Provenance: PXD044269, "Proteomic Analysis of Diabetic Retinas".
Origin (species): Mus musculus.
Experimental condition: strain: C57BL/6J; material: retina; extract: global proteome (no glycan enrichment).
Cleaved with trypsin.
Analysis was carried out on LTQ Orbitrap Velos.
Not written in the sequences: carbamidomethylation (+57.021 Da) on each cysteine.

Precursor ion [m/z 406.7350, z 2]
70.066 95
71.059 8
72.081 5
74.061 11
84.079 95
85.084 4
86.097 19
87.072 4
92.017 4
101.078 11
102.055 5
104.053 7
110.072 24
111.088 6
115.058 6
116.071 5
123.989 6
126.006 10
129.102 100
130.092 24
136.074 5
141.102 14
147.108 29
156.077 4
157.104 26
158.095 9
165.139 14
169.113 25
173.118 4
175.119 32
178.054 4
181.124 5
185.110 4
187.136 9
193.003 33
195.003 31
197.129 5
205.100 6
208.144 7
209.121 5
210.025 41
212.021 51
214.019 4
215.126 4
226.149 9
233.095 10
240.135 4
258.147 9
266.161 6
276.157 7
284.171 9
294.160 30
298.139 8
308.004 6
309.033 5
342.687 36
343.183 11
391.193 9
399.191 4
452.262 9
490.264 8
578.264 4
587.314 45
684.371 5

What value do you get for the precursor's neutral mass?
That works out to 811.455 Da: (m/z − 1.00728) × 2.

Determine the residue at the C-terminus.
Arginine [R].

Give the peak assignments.
70.07 -> Imm-P, 72.08 -> Imm-V, 102.06 -> Imm-E, 158.10 -> y1-17, 175.12 -> y1, 208.14 -> b2-18, 294.16 -> y5^2, 342.69 -> y6^2, 391.19 -> y3, 490.26 -> y4, 587.31 -> y5, 684.37 -> y6

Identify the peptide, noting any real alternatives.
1. KPPVSER | near certain, 99%

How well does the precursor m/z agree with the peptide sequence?
Referenced to the computed m/z of 406.7349, the error is +0.3 ppm.

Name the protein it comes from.
Protein unc-119 homolog A (Unc119, Q9Z2R6), residues 107 to 113.

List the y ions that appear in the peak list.
y1, y3, y4, y5 and y6.

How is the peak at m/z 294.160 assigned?
The ion y5^2 accounts for m/z 294.160: the last 5 residues (PVSER), charge 2+.